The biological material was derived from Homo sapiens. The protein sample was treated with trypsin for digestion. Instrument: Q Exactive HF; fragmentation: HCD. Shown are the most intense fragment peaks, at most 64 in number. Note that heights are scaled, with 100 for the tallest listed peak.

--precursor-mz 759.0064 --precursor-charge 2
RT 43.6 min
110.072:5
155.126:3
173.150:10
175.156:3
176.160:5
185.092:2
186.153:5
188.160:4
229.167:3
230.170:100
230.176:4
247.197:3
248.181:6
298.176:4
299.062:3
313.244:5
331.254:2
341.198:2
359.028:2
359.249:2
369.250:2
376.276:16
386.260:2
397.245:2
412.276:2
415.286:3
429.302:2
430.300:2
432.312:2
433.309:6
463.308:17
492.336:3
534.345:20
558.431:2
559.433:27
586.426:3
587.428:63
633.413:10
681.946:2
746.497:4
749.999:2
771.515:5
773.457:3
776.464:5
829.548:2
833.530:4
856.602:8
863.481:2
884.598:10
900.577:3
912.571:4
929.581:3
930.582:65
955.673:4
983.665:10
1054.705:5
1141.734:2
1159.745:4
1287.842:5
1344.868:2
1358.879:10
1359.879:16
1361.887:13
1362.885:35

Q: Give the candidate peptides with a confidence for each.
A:
1. [TMT6plex]-K[TMT6plex]PSLVASK[TMT6plex]: 99%

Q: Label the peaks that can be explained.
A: 376.276 = y1, 463.308 = y2, 534.345 = y3, 633.413 = y4, 746.497 = y5, 833.530 = y6, 930.582 = y7, 587.428 = b1, 771.515 = b3, 884.598 = b4, 983.665 = b5, 492.336 = b5++, 1054.705 = b6, 1141.734 = b7, 359.249 = y1-NH3, 912.571 = y7-H2O, 559.433 = a1, 856.602 = a4, 955.673 = a5, 749.999 = prec-H2O++, 185.092 = PS internal, 298.176 = PSL internal, 397.245 = PSLV internal, 230.170 = whole tag

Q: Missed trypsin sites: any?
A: It has none.

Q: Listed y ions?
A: y1, y2, y3, y4, y5, y6 and y7.

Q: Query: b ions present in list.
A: b1, b3, b4, b5, b6 and b7.